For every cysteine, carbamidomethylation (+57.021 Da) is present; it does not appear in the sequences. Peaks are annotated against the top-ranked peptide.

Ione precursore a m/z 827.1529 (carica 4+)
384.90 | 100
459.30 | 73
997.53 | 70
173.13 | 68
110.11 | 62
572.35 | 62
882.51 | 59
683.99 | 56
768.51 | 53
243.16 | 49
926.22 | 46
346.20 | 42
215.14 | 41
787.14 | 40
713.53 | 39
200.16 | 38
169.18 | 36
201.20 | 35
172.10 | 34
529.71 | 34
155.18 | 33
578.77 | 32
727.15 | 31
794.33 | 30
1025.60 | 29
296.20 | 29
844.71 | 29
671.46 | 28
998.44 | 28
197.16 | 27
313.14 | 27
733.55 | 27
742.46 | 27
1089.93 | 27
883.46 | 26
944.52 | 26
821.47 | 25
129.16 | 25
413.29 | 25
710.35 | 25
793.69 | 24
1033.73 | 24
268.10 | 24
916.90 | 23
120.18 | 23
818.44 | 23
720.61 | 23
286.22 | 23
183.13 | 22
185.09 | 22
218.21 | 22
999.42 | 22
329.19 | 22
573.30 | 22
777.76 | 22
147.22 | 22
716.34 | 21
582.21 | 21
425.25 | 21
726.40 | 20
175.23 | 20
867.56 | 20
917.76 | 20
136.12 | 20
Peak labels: y1 147.22, y2 218.21, y3 346.20, y4 459.30, y5 572.35, y6 671.46, y7 768.51, y7++ 384.90, y8++ 413.29, y9 882.51, y10 997.53, b3 313.14, b17++ 926.22, y1-H2O 129.16, y3-NH3 329.19, b2-NH3 183.13, b3-NH3 296.20, b4-NH3 425.25, b7-H2O 710.35, b16-H2O++ 867.56, b17-H2O++ 916.90, a2 172.10, b2 or y2-H2O 200.16, imm(H) 110.11, imm(F) 120.18, y5 isotope 573.30, y9 isotope 883.46, y10 isotope 998.44
Proposed peptide: QALENGDEEHGTSVHFVTDELDGGPVILQAK 99%
Calculated monoisotopic mass: 3304.5848 Da; Mass error: -0.7 ppm; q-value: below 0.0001; Order taken from the database: Q1-L3, E4-V17, T18-L21

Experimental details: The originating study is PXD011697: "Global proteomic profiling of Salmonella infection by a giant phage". Sample from Salmonella phage SPN3US. The sample: material: cells; medium: M9CA medium with glucose. Proteins were digested with trypsin. Spectrometer: Orbitrap Fusion Lumos. Fragments were measured at unit resolution, so match them within 0.5 m/z.